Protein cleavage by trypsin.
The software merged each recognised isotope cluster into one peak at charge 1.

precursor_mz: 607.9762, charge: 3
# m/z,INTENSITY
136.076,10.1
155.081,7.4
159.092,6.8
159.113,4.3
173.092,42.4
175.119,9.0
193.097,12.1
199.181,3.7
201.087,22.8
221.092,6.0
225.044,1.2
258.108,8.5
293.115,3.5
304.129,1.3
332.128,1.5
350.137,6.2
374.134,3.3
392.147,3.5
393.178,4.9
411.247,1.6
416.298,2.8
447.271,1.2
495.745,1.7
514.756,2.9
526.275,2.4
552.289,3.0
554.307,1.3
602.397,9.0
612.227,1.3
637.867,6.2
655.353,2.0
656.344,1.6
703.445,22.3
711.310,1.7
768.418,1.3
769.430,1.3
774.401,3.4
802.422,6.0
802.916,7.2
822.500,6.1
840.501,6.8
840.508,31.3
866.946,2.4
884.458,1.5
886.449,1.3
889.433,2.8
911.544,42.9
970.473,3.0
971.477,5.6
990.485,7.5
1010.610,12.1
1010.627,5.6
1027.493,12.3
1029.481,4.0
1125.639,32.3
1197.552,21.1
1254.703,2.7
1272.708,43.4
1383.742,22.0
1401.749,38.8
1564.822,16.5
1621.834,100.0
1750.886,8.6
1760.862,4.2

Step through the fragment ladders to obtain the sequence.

The precursor is at m/z 607.9762, its charge is 3+, and its neutral mass is 1820.907 Da.

Beginning at water plus a proton (19.018), read the y ions from the C-terminus:
y1 175.119: +156.101 = R
y3 416.298: +241.179 = tentatively K + L/I, order unknown
y? 602.397: +186.099 = tentatively W, or S + V, order unknown
y? 703.445: +101.048 = T
y? 840.508: +137.063 = H
y? 911.544: +71.036 = A
y? 1010.610: +99.066 = V
y? 1125.639: +115.029 = D
y? 1272.708: +147.069 = F
y? 1401.749: +129.041 = E
y? 1564.822: +163.073 = Y
y? 1621.834: +57.012 = G
y? 1750.886: +129.052 = E
From the final y ion to the whole peptide (MH+): 71.03 = A

Beginning at a proton (1.007), read the b ions from the N-terminus:
b2 201.087: +200.080 = tentatively A + E, order unknown
b3 258.108: +57.021 = G

Combined: AEGYEFDVAHT[186.099][241.179]R. These steps give only the mass of each gap.

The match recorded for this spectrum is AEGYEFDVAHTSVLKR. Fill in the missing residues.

186.099 Da is SV, whose residues add up to 186.100.
241.179 Da is LK, whose residues add up to 241.179.
The peptide's calculated mass is 1820.906 Da.

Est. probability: 99%
Fragment ions:
175.119,y1
416.298,y3
602.397,y5
703.445,y6
840.508,y7
911.544,y8
1010.610,y9
1125.639,y10
1272.708,y11
1401.749,y12
1564.822,y13
1621.834,y14
1750.886,y15
201.087,b2
258.108,b3
822.500,y7-H2O
447.271,y8-H2O++
1254.703,y11-H2O
1383.742,y12-H2O
774.401,y13-NH3++
802.422,y14-H2O++
802.916,y14-NH3++
866.946,y15-H2O++
173.092,a2
193.097,int(GY-CO)
221.092,int(GY)
293.115,int(YE)
350.137,int(EGY)
374.134,int(EFD-H2O)
392.147,int(EFD)
136.076,Imm-Y